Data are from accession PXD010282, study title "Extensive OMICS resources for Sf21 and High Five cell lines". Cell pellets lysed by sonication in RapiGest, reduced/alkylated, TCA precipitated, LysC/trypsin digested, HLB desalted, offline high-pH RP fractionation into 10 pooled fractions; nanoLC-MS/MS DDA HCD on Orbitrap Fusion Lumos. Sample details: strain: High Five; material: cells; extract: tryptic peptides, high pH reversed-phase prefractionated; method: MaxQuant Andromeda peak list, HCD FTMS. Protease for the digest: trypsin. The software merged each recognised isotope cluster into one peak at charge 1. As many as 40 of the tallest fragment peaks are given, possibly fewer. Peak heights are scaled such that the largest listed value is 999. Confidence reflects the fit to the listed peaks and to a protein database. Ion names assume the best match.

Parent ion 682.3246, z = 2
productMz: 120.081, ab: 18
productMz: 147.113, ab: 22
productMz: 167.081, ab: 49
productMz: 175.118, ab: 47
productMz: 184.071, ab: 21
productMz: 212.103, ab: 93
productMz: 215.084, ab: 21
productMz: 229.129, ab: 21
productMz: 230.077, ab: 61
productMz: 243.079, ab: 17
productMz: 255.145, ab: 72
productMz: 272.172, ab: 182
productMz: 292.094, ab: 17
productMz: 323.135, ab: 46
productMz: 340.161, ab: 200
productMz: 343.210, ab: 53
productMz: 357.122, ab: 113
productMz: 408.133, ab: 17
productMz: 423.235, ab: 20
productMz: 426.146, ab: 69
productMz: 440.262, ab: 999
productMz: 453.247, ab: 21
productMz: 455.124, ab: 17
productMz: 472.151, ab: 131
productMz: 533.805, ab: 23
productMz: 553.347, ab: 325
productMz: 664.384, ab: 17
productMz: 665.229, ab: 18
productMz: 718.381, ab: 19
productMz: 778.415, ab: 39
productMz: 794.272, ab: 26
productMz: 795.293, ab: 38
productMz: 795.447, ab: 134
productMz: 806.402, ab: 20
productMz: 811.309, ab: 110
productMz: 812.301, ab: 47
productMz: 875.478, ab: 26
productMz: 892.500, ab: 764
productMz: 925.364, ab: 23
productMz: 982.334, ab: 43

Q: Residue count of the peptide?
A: 12 residues in total.

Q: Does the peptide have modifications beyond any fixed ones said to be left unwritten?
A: Yes, it has cyclisation to pyroglutamate on the N-terminus.

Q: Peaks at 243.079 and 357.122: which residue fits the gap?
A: Measured gap 114.043 versus residue mass 114.043: a match to asparagine (N).

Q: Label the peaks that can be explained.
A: 175.118 (y1), 272.172 (y2), 343.210 (y3), 440.262 (y4), 553.347 (y5), 795.447 (y7), 892.500 (y8), 243.079 (b2), 357.122 (b3), 472.151 (b4), 811.309 (b7), 255.145 (y2-NH3), 423.235 (y4-NH3), 664.384 (y6-NH3), 778.415 (y7-NH3), 875.478 (y8-NH3), 455.124 (b4-NH3), 665.229 (b6-H2O), 794.272 (b7-NH3), 215.084 (a2), 212.103 (int(PN)), 230.077 (int(ND)), 340.161 (int(PNQ)), 453.247 (int(PNQL))

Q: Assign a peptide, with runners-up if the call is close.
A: (pyro)-QMNDPNQLPAPR
Reliability: 0.99